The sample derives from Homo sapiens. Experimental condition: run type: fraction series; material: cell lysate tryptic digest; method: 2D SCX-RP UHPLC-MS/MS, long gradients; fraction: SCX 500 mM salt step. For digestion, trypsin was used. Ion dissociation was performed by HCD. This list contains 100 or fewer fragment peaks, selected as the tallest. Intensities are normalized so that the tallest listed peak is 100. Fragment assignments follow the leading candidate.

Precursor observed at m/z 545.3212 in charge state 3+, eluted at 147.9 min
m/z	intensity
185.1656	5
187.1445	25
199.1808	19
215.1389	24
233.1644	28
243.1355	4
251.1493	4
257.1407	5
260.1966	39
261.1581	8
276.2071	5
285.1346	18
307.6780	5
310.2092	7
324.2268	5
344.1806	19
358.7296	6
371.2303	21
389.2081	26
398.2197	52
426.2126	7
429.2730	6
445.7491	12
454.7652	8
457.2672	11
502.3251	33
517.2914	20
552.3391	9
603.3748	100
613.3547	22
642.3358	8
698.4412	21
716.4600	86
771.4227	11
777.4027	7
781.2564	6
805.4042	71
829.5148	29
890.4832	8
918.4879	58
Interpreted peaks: 603.3748 (y5), 716.4600 (y6), 805.4042 (b6), 918.4879 (b7), 398.2197 (b3), 260.1966 (y2), 502.3251 (y4), 233.1644 (a2), 187.1445 (internal LT-CO), 215.1389 (internal LT), 698.4412 (y6-H2O), 371.2303 (y3-H2O), 344.1806 (internal TLQ(+0.98)), 285.1346 (internal HF), 457.2672 (internal LTLQ(+0.98)), 261.1581 (b2), 642.3358 (b5), 358.7296 (y6^2), 257.1407 (internal HF-CO), 251.1493 (internal LH), 243.1355 (internal LQ(+0.98))
Putative peptide: FLHFPYLLTLQ(+0.98)LK (confident)
Molecular formula: C83H124N16O18
Theoretical neutral mass: 1632.9280 Da
Bonds covered: 8 of 12
Source protein: Ubiquitin carboxyl-terminal hydrolase 47 (USP47, Q96K76)
Protein positions: 379-391
Organism: Homo sapiens
Measured neutral mass: 1632.942 Da